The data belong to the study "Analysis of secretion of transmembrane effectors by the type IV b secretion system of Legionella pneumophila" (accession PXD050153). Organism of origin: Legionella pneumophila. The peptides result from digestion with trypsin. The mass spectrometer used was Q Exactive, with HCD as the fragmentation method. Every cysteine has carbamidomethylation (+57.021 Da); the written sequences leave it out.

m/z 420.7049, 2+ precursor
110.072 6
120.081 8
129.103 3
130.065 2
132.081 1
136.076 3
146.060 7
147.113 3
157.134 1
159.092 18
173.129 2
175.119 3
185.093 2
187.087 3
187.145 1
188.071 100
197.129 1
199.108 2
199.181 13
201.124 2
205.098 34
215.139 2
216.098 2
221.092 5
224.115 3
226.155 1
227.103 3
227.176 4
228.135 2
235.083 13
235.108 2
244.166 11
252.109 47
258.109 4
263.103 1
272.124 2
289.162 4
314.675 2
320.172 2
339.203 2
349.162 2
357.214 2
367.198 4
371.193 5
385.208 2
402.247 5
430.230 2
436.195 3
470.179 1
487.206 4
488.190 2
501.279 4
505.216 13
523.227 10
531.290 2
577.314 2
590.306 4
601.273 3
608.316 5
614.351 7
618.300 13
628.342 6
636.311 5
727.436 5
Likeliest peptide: no confident match
Precursor neutral mass: 839.395 Da